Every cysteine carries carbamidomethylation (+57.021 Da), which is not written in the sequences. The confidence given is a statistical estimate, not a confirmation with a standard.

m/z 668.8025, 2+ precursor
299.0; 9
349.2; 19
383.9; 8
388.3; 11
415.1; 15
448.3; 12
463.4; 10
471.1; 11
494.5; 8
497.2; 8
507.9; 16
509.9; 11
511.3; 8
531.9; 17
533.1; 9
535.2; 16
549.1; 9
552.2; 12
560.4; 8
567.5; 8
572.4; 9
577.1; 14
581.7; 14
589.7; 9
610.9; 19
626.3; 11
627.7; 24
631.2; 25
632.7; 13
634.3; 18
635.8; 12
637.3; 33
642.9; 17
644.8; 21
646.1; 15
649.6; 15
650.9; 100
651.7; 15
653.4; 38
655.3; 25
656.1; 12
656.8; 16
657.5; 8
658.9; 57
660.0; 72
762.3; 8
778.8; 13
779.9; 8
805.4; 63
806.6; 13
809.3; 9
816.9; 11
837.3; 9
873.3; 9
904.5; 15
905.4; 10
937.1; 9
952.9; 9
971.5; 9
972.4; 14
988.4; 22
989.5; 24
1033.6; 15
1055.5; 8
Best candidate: SSEEVNNEVSSR, 0.99
Modifications: none | Mass error: +0.1 ppm | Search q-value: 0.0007 | Protein: Uncharacterized protein (KP509_32G050300, A0A8T2QTI1) | Position in protein: 100-111 | Taxon: Ceratopteris richardii | Neutral mass: 1335.590 Da | Residues the ladder does not order: S1-E3, N6-E8, S10-R12
Peak annotations:
349.2	y3
448.3	y4
805.4	y7
904.5	y8
1033.6	y9
988.4	b9
415.1	b4-H2O
660.0	precursor-H2O++
905.4	y8 isotope

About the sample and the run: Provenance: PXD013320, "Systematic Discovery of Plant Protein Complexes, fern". Organism of origin: Ceratopteris richardii. Experimental condition: run type: fraction series; material: frond extract; extract: native extract, size exclusion chromatography. Digestion enzyme: trypsin. Which instrument? Orbitrap Fusion. Fragment tolerance: 0.5 m/z.